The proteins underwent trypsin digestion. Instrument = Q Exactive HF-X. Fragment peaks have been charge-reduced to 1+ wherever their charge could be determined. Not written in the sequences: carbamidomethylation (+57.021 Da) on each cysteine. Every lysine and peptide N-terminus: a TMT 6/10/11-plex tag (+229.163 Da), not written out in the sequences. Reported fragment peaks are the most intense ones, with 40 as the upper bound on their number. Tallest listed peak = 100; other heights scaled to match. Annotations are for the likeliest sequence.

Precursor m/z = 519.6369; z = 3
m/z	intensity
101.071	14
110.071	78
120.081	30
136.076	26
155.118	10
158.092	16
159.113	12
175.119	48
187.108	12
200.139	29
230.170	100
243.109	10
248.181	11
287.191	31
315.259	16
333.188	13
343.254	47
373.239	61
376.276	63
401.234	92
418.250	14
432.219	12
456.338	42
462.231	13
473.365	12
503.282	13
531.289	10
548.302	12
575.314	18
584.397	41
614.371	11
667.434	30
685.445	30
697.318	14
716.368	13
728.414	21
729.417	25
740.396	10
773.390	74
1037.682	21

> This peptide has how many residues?
Peptide length = 13 residues.

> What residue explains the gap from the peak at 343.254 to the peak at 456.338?
Taking the difference yields 113.084, in agreement with leucine or isoleucine (L/I), residue mass 113.084.

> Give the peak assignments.
175.119 (y1); 432.219 (y3); 531.289 (y4); 716.368 (y7); 773.390 (y8); 343.254 (b1); 456.338 (b2); 584.397 (b3); 685.445 (b4); 158.092 (y1-17); 667.434 (b4-18); 315.259 (a1); 243.109 (internal-GGGA); 101.071 (imm(Q)); 230.170 (whole tag)

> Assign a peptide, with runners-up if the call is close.
IIQTVGGGAVQER (99%)

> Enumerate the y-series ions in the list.
y1, y3, y4, y7 and y8.

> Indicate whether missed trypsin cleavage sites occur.
None present.